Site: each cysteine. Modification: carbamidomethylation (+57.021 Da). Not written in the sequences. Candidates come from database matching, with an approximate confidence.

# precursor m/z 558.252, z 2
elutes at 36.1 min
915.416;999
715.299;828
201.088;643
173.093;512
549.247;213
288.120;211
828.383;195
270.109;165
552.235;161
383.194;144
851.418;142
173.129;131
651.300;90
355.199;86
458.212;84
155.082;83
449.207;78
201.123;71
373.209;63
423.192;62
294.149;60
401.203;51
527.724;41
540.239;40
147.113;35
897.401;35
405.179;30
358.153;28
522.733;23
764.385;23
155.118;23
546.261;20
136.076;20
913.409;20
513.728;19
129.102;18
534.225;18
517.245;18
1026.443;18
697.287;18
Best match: AESIYEEM[Oxidation]K
Confidence in the match: 99%
Cleavages seen: 8 of 8; From protein: Trafficking protein particle complex subunit 8 (TRAPPC8, Q9Y2L5); Species: Homo sapiens; Measured neutral mass: 1114.489 Da; Order taken from the database: none
Assignments:
915.416;999 "y(7)"
715.299;828 "y(5)"
201.088;643 "b(2)"
173.093;512 "a(2)"
549.247;213 "parent-H2O 2+"
288.120;211 "b(3)"
828.383;195 "y(6)"
270.109;165 "b(3)-H2O"
552.235;161 "y(4)"
383.194;144 "b(4)-H2O"
851.418;142 "y(7)-CH4SO"
173.129;131 "internal SI-CO"
651.300;90 "y(5)-CH4SO"
355.199;86 "n/a"
458.212;84 "y(7) 2+"
155.082;83 "n/a"
449.207;78 "y(7)-H2O 2+"
201.123;71 "internal SI"
373.209;63 "a(4)"
423.192;62 "y(3)"
294.149;60 "y(2)"
401.203;51 "b(4)"
527.724;41 "n/a"
540.239;40 "n/a"
147.113;35 "y(1)"
897.401;35 "y(7)-H2O"
405.179;30 "y(3)-H2O"
358.153;28 "y(5) 2+"
522.733;23 "y(8) 2+"
764.385;23 "y(6)-CH4SO"
155.118;23 "n/a"
546.261;20 "b(5)-H2O"
136.076;20 "Imm-Y"
913.409;20 "n/a"
513.728;19 "y(8)-H2O 2+"
129.102;18 "y(1)-H2O"
534.225;18 "y(4)-H2O"
517.245;18 "n/a"
1026.443;18 "y(8)-H2O"
697.287;18 "y(5)-H2O"

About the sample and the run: Biological source: Homo sapiens. Proteins were proteolysed with trypsin. Fragmentation was carried out by HCD.